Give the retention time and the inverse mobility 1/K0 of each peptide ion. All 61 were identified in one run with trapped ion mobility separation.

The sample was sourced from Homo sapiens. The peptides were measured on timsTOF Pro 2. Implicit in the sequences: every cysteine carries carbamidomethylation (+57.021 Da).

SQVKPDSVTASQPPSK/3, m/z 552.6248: 29.7 min, 1/K0 0.887
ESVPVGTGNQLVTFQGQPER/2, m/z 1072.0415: 66.5 min, 1/K0 1.208
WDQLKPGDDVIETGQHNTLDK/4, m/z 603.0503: 58.0 min, 1/K0 0.944
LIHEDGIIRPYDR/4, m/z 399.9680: 48.7 min, 1/K0 0.775
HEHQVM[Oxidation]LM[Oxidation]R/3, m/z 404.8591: 34.3 min, 1/K0 0.758
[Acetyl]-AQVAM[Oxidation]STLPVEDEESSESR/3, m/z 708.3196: 67.1 min, 1/K0 0.973
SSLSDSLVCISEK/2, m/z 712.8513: 65.0 min, 1/K0 1.018
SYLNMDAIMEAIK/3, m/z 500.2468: 93.5 min, 1/K0 0.807
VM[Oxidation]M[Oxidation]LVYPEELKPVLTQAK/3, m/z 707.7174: 73.6 min, 1/K0 0.983
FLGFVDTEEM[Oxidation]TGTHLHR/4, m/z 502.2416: 60.0 min, 1/K0 0.810
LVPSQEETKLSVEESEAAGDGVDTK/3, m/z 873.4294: 57.7 min, 1/K0 1.132
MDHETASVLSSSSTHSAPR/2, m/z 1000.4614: 35.2 min, 1/K0 1.244
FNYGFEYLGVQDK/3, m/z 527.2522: 76.9 min, 1/K0 0.839
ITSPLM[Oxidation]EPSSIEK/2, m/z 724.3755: 57.1 min, 1/K0 1.043
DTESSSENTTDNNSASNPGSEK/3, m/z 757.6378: 26.3 min, 1/K0 0.897
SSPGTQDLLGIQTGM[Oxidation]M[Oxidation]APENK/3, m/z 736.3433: 61.8 min, 1/K0 0.990
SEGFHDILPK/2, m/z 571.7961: 52.7 min, 1/K0 0.937
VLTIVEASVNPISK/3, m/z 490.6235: 72.5 min, 1/K0 0.867
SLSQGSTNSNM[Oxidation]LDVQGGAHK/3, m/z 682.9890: 34.8 min, 1/K0 0.953
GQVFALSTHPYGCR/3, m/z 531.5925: 54.5 min, 1/K0 0.897
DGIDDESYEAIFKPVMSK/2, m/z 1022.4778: 82.0 min, 1/K0 1.213
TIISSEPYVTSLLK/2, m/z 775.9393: 81.8 min, 1/K0 1.058
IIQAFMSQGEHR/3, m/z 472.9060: 47.1 min, 1/K0 0.813
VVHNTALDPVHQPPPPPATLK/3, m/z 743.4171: 53.0 min, 1/K0 1.084
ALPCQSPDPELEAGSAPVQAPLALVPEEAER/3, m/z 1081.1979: 88.5 min, 1/K0 1.146
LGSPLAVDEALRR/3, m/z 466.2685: 59.6 min, 1/K0 0.834
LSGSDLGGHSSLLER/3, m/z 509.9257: 52.4 min, 1/K0 0.808
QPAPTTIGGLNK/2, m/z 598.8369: 44.4 min, 1/K0 0.952
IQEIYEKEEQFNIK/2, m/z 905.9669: 57.8 min, 1/K0 1.180
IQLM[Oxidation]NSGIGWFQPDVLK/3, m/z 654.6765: 90.3 min, 1/K0 0.928
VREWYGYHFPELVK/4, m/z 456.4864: 68.8 min, 1/K0 0.815
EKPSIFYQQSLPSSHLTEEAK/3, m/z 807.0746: 59.5 min, 1/K0 0.975
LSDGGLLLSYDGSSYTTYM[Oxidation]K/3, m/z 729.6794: 76.9 min, 1/K0 0.999
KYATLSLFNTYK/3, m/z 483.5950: 63.7 min, 1/K0 0.818
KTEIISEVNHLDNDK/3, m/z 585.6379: 45.8 min, 1/K0 0.907
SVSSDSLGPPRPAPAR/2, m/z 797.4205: 38.9 min, 1/K0 1.076
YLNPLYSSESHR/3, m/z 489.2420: 47.2 min, 1/K0 0.844
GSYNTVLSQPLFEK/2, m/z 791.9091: 72.3 min, 1/K0 1.068
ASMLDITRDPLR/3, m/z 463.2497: 65.5 min, 1/K0 0.795
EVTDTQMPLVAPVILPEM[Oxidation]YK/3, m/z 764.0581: 91.8 min, 1/K0 1.028
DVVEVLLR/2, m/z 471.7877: 74.2 min, 1/K0 0.842
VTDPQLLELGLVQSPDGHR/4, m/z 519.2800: 76.5 min, 1/K0 0.832
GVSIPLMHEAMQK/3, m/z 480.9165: 61.7 min, 1/K0 0.811
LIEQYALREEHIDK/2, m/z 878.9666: 50.8 min, 1/K0 1.171
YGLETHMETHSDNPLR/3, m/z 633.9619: 47.7 min, 1/K0 0.921
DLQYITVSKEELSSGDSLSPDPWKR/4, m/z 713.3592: 77.5 min, 1/K0 0.985
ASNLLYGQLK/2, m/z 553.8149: 57.1 min, 1/K0 0.925
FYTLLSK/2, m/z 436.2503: 59.7 min, 1/K0 0.811
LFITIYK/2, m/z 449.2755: 69.3 min, 1/K0 0.807
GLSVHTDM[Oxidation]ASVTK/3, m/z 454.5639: 34.2 min, 1/K0 0.804
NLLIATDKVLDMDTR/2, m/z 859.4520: 79.2 min, 1/K0 1.104
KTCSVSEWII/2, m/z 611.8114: 72.8 min, 1/K0 0.937
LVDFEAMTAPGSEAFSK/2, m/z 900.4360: 78.9 min, 1/K0 1.127
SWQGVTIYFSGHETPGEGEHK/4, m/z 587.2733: 63.4 min, 1/K0 0.894
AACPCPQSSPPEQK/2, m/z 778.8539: 28.7 min, 1/K0 1.012
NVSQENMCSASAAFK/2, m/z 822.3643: 49.2 min, 1/K0 1.075
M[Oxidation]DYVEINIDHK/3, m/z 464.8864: 52.9 min, 1/K0 0.786
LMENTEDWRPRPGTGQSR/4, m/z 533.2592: 43.1 min, 1/K0 0.887
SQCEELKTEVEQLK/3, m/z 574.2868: 53.5 min, 1/K0 0.893
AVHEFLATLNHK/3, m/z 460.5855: 45.6 min, 1/K0 0.800
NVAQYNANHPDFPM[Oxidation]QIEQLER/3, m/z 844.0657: 67.9 min, 1/K0 0.975